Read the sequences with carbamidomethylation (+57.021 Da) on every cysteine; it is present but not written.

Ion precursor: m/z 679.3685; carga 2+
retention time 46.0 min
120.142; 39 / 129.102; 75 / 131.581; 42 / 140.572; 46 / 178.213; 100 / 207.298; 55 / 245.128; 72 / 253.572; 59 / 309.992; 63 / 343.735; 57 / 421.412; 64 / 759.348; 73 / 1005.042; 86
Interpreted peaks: 759.348 y8, 129.102 y1-H2O
Assignment: KPFILCGPPGSGK
Confidence: 60%
Runners-up: n/a

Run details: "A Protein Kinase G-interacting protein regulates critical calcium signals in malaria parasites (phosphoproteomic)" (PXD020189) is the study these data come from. Organism: Plasmodium berghei ANKA. The study examines how the cGMP-dependent protein kinase PKG controls calcium signals in malaria parasites through its partner protein ICM1. Phosphoproteomic analysis in Plasmodium berghei gametocytes maps a densely phosphorylated ICM1 region whose phosphorylation depends on PKG activity. Experimental condition: strain: ANKA. The enzyme used for digestion was trypsin. Instrument of acquisition: Orbitrap Fusion Lumos.